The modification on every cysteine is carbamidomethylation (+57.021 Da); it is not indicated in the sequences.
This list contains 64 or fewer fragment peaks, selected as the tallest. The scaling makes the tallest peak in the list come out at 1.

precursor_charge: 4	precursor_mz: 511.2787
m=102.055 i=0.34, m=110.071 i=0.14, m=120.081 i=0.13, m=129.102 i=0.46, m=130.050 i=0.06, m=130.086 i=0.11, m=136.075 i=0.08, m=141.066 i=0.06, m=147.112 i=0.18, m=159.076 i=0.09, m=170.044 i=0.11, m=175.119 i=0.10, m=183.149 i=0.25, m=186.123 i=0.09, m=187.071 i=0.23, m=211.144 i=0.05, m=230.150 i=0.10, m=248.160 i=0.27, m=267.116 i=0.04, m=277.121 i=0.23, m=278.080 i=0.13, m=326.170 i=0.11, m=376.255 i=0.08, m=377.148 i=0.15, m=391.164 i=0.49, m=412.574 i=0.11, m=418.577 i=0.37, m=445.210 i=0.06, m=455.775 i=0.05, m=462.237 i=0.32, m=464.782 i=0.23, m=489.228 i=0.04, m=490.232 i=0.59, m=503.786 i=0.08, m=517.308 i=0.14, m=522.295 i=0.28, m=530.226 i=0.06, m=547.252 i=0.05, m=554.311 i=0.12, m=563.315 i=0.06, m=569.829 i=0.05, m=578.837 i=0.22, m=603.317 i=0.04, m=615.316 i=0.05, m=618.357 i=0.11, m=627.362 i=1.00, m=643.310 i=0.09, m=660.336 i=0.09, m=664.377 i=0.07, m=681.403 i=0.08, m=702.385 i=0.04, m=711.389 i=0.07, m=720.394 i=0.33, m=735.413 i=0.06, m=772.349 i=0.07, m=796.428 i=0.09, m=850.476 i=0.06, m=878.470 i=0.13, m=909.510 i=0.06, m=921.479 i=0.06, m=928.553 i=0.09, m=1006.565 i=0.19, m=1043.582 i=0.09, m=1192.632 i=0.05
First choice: IM[+31.9898]NVIGEPIDERGPIKTK
Conf.: probable
Runners-up: none found
Mods: dioxidation on M2 | Chemical formula: C88H152N24O29S | Monoisotopic mass: 2041.0878 Da | Bonds covered: 12 of 17 | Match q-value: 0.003 | Residues whose order the peaks leave open: I1-M2, E11-I15
Peak identities: {"y11++": 627.36, "b4": 490.23, "b3": 391.16, "y1-H2O": 129.10, "y11+++": 418.58, "immonium E": 102.06, "y13++": 720.39, "a4": 462.24, "y9++": 522.30, "y2": 248.16, "internal PI-CO": 183.15, "b2": 277.12, "internal GE": 187.07, "y8++": 464.78, "y10++": 578.84, "y1": 147.11, "internal M[+31.9898]NV": 377.15, "internal M[+31.9898]N": 278.08, "y11-H2O++": 618.36, "internal PID": 326.17, "y1-NH3": 130.09, "y2-H2O": 230.15, "internal GE-CO": 159.08, "b6-NH3": 643.31, "y9": 1043.58, "b6": 660.34, "y8": 928.55, "y3": 376.26, "b7-NH3": 772.35, "y13-H2O++": 711.39, "internal PI": 211.14, "y10-H2O++": 569.83, "y8-H2O++": 455.78, "b5": 603.32}

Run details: The sample originates from Homo sapiens. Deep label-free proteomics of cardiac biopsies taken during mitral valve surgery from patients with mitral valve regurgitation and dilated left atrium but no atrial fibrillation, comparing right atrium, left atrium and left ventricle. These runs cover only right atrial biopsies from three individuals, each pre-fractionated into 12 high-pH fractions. Digestion of the proteins employed trypsin. Precursors were fragmented using HCD; instrument: Q Exactive.